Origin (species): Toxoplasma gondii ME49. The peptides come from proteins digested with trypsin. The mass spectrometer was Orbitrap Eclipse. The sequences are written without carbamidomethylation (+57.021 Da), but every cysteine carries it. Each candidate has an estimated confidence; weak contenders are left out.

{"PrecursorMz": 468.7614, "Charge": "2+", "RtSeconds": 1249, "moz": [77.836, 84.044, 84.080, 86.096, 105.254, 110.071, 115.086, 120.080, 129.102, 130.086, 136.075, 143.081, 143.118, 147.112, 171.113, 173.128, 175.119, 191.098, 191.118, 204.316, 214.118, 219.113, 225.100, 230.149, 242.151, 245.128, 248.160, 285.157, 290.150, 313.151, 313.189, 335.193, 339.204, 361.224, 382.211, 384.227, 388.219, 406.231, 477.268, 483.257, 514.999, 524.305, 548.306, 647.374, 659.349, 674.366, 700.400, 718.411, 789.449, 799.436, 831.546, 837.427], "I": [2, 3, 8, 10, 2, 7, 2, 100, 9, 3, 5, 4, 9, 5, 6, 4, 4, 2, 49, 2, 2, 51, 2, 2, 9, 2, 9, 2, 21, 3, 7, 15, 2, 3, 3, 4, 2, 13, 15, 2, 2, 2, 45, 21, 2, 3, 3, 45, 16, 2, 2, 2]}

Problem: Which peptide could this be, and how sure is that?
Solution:
1) FAAVAAASTK (confidence 0.99)

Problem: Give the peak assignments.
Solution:
147.112 y1 +K
248.160 y2 +T
335.193 y3 +S
406.231 y4 +A
477.268 y5 +A
548.306 y6 +A
647.374 y7 +V
718.411 y8 +A
789.449 y9 +A
219.113 b2 +FA
290.150 b3 +A
129.102 y1-18
130.086 y1-17
230.149 y2-18
388.219 y4-18
700.400 y8-18
191.118 a2
115.086 int AA-28
143.081 int AA
143.118 int AV-28
171.113 int AV
214.118 int AAA
242.151 int AAV
313.189 int AAVA
84.080 K-17 immonium
120.080 F immonium

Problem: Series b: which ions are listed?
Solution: b2 and b3.

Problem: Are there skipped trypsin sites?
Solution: Zero.

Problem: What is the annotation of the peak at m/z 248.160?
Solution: Ion: y2. m/z: 248.160. Corresponds to the last 2 residues (TK), charge 1+.

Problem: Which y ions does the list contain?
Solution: y1, y2, y3, y4, y5, y6, y7, y8 and y9.